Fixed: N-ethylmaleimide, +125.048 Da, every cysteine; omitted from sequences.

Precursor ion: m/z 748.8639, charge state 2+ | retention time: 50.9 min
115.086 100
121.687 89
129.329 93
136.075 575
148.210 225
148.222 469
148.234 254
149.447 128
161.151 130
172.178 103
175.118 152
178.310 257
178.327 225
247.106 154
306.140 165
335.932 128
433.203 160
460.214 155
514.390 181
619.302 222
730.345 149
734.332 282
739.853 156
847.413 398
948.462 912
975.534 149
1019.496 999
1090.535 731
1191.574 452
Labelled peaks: {"175.118": "y1", "619.302": "y5", "734.332": "y6", "847.413": "y7", "948.462": "y8", "1019.496": "y9", "1090.535": "y10", "1191.574": "y11", "306.140": "b3", "460.214": "b5-H2O", "115.086": "a2", "739.853": "p-H2O^2+", "136.075": "Imm-Y"}
Putative peptide: AAYTAATLDSDLER [confident]
PTMs: none
Elemental formula: C63H101N17O25
Calculated monoisotopic mass: 1495.7155 Da
Matched intensity: 65%
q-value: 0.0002
Observed mass: 1495.713 Da
Order not shown by the fragments: A1-Y3, S10-E13

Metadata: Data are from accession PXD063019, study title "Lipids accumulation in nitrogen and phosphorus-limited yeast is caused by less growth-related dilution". Species in the dataset: Yarrowia lipolytica and Rhodotorula toruloides. Sample details: strain: IFO0880; material: cells; method: label-free data-dependent acquisition, Orbitrap Fusion Lumos. Proteolysis: trypsin. MS2 fragmentation method: HCD.